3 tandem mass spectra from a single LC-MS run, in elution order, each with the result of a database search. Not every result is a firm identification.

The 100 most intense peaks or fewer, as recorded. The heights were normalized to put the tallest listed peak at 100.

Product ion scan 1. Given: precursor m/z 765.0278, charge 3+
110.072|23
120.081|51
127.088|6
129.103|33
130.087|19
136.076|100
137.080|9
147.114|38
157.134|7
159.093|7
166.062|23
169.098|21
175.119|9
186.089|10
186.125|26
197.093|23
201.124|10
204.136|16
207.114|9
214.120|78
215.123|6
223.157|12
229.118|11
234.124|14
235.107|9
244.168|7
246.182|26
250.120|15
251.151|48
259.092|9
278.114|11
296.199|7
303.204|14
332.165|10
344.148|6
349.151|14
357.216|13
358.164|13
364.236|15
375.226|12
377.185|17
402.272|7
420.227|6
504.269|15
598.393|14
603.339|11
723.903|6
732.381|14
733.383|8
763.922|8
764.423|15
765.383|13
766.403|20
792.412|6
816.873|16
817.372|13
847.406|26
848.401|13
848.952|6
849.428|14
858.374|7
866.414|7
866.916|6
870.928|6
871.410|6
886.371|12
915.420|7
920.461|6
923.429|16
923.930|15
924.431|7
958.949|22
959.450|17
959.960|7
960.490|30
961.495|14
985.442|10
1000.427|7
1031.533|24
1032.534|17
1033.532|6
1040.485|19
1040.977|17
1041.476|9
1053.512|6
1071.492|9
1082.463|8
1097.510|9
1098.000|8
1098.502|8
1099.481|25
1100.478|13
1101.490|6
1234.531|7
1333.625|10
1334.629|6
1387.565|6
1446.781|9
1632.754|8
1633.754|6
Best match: none found

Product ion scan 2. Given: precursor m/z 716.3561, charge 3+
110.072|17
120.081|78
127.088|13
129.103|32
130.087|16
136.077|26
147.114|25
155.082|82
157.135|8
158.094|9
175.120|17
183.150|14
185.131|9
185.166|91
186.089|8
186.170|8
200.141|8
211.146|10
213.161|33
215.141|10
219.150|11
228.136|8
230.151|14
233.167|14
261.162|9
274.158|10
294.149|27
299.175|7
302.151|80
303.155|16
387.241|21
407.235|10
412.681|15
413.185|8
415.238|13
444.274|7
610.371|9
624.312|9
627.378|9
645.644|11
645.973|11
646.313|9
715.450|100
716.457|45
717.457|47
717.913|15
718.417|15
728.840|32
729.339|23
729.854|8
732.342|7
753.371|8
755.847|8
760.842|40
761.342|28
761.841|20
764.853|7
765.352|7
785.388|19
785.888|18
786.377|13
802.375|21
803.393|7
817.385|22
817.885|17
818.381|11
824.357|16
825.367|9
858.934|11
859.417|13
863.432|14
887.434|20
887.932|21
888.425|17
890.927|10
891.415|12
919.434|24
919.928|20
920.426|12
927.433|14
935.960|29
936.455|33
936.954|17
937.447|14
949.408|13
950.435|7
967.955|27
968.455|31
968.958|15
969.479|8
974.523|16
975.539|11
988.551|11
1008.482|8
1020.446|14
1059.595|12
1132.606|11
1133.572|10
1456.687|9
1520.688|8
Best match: VLPGFLGGSADLASSNMTLM(+15.99)K with a sodium ion in place of a proton (+21.982 Da) (unlocalised)
Conf.: 90%
Competing matches: none found
Fragment ions: 120.081 [Imm-F], 129.103 [y1-H2O], 130.087 [y1-NH3], 147.114 [y1], 185.166 [a2], 186.170 [a2 isotope], 213.161 [b2], 228.136 [internal LGG], 230.151 [y2-CH4SO], 294.149 [y2], 302.151 [internal PGF], 303.155 [internal PGF isotope], 407.235 [y3], 415.238 [internal LPGF], 627.378 [b6], 645.644 [y19+++], 645.973 [y19+++ isotope], 646.313 [y19+++ 2nd isotope], 728.840 [y15-CH4SO++], 729.339 [y15-CH4SO++ isotope], 732.342 [y14++], 753.371 [y6], 760.842 [y15++], 761.342 [y15++ isotope], 761.841 [y15++ 2nd isotope], 785.388 [y16-CH4SO++], 785.888 [y16-CH4SO++ isotope], 817.385 [y16++], 817.885 [y16++ isotope], 818.381 [y16++ 2nd isotope], 863.432 [y8-CH4SO], 887.434 [y18-CH4SO++], 887.932 [y18-CH4SO++ isotope], 890.927 [y17++], 919.434 [y18++], 919.928 [y18++ isotope], 920.426 [y18++ 2nd isotope], 927.433 [y8], 935.960 [y19-CH4SO++], 936.455 [y19-CH4SO++ isotope], 936.954 [y19-CH4SO++ 2nd isotope], 967.955 [y19++], 968.455 [y19++ isotope], 968.958 [y19++ 2nd isotope], 1456.687 [y15-CH4SO], 1520.688 [y15]

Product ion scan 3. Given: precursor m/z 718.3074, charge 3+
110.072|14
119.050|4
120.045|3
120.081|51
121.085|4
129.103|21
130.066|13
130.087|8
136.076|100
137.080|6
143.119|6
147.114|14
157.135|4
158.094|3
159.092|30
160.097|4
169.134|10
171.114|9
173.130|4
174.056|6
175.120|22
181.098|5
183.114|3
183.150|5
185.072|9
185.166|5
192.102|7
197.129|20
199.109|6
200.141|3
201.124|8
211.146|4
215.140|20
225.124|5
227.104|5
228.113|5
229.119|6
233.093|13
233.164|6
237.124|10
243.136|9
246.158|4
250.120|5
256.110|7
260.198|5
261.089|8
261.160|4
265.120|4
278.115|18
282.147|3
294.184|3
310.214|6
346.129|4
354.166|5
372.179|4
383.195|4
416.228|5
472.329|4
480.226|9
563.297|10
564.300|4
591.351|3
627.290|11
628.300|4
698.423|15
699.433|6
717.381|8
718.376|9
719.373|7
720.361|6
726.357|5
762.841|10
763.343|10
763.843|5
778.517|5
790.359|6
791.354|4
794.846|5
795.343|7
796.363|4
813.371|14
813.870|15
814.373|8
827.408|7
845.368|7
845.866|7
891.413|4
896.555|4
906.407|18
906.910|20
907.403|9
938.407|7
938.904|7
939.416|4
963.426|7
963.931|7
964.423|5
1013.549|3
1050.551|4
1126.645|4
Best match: YNWTGGEIGFDTYFSM(+15.99)AR with a sodium ion in place of a proton (+21.982 Da); the site is not settled
Conf.: 90%
Competing matches: none found
Fragment ions: 120.081 [Imm-F], 121.085 [Imm-F isotope], 136.076 [Imm-Y], 137.080 [Imm-Y isotope], 158.094 [y1-NH3], 159.092 [Imm-W], 160.097 [Imm-W isotope], 175.120 [y1], 246.158 [y2], 250.120 [a2], 261.089 [b2-NH3], 278.115 [b2], 416.228 [y4-CH4SO], 480.226 [y4], 563.297 [y5-CH4SO], 564.300 [y5-CH4SO isotope], 627.290 [y5], 726.357 [y6-CH4SO], 762.841 [y14-CH4SO++], 763.343 [y14-CH4SO++ isotope], 763.843 [y14-CH4SO++ 2nd isotope], 790.359 [y6], 794.846 [y14++], 795.343 [y14++ isotope], 813.371 [y15-CH4SO++], 813.870 [y15-CH4SO++ isotope], 814.373 [y15-CH4SO++ 2nd isotope], 827.408 [y7-CH4SO], 845.368 [y15++], 845.866 [y15++ isotope], 891.413 [y7], 906.407 [y16-CH4SO++], 906.910 [y16-CH4SO++ isotope], 938.407 [y16++], 938.904 [y16++ isotope]

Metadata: Protein digestion was performed with trypsin. Fragmentation technique: HCD.